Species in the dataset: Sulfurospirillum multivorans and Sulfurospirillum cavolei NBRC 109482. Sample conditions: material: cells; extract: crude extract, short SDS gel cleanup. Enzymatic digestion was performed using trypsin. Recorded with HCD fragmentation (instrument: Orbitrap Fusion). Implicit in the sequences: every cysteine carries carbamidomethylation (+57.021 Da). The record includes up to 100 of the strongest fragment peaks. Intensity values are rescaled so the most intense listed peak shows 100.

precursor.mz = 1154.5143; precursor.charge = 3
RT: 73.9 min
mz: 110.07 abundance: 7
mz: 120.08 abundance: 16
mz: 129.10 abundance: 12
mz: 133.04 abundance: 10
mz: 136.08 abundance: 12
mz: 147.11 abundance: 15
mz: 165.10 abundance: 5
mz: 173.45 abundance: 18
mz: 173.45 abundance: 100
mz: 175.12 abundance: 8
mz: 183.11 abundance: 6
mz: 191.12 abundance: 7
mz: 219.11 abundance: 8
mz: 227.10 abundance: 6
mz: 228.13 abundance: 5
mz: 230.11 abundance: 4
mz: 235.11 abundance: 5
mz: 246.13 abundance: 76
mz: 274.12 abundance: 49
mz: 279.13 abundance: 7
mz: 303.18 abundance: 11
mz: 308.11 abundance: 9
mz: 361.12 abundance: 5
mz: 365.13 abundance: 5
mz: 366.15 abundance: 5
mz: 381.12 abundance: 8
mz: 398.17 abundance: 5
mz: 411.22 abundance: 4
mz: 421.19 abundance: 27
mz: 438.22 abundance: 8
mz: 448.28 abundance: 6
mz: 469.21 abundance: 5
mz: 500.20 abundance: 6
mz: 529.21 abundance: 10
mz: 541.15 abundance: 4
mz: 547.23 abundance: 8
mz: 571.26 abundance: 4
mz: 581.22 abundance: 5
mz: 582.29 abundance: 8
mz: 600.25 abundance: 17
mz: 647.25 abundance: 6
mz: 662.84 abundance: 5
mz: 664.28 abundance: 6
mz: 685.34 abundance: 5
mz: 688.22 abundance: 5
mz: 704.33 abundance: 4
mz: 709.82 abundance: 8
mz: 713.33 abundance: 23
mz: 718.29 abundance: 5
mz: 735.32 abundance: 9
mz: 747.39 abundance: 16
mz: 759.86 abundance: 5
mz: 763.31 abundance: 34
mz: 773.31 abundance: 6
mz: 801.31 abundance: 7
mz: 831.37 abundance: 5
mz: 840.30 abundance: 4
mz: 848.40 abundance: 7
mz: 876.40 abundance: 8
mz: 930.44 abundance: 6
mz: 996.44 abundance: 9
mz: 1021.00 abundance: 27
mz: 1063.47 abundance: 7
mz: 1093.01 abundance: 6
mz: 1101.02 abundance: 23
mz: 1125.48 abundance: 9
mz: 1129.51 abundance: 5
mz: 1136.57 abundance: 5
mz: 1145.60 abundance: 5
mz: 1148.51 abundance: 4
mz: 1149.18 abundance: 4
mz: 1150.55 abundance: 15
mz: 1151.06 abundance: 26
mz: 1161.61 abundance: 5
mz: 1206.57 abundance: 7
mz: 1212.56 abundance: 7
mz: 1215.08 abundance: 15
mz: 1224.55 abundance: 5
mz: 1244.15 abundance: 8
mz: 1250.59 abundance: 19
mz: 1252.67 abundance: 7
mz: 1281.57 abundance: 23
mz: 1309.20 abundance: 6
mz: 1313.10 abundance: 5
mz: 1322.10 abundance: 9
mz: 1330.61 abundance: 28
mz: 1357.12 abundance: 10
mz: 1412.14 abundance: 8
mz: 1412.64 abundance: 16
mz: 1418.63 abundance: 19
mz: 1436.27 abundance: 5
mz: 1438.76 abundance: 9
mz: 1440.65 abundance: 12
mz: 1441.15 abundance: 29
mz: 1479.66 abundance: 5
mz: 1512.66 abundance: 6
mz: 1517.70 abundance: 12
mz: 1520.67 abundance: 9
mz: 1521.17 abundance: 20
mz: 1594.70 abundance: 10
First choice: AFGQTNMSSNGTMFQSFDWYGTQKPSDSTIK (90%)
Modifications: none
Error: -3.7 ppm
Bond coverage: 9 of 30
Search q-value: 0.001
Source protein: DUF3373 domain-containing protein (SMUL_3260, A0AA86ARK4)
Neutral mass: 3460.521 Da
Order not shown by the fragments: A1-F2, G3-S8, S9-N10, G11-Q15, S16-W19, G21-K24, P25-D27, S28-I30
Assigned peaks: y27-NH3++ = 1521.17, y7 = 747.39, immonium F = 120.08, y1 = 147.11, y1-H2O = 129.10, immonium Y = 136.08, y27-H2O++ = 1520.67, b2 = 219.11, y21++ = 1212.56, a2 = 191.12, y4 = 448.28, y16++ = 930.44, y11 = 1161.61, y12++ = 662.84, y23++ = 1313.10, p-H2O+++ = 1148.51
Probable second peptide in the scan: CIFCGYCAEVCPELAIVHGVEYENASEQR [z=3] - y1 = 175.12, b2 = 274.12, y2 = 303.18, b3 = 421.19, b4 = 581.22, y6 = 704.33, b6 = 801.31, y8 = 996.44, y9 = 1125.48, y10 = 1224.55, y11 = 1281.57, y12 = 1418.63, y13 = 1517.70